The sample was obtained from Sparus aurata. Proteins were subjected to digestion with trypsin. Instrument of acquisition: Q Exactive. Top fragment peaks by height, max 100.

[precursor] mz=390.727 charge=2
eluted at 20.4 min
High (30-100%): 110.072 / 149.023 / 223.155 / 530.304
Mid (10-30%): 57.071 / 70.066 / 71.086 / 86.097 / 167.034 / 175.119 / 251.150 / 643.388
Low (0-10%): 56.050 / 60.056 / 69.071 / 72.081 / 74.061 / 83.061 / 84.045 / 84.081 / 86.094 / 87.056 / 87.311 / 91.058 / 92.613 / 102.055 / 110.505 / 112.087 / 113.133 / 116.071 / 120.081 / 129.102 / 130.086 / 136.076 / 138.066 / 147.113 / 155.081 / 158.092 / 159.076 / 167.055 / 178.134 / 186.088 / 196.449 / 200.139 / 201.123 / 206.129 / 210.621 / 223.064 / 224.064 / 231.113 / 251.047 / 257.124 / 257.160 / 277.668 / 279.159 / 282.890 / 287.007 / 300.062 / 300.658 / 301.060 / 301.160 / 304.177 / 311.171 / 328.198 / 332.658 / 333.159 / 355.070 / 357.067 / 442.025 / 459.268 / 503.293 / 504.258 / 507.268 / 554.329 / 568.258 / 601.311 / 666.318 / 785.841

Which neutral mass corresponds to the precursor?
(m/z − 1.00728) × 2 = 779.439 Da.

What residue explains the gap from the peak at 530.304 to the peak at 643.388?
It works out to 113.084, which fits leucine or isoleucine (L/I) (residue mass 113.084).

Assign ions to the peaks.
175.12	y1
459.27	y4
530.30	y5
643.39	y6
251.15	b2
507.27	b5
158.09	y1-NH3
257.16	y2-NH3
328.20	y3-NH3
304.18	b3-H2O
223.16	a2
186.09	int AN
257.12	int ANA
72.08	imm. V
86.10	imm. L/I
87.06	imm. N
110.07	imm. H
112.09	imm. R-NH3

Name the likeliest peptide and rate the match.
HIANAVR (prob. 0.99)

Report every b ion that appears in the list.
b2 and b5.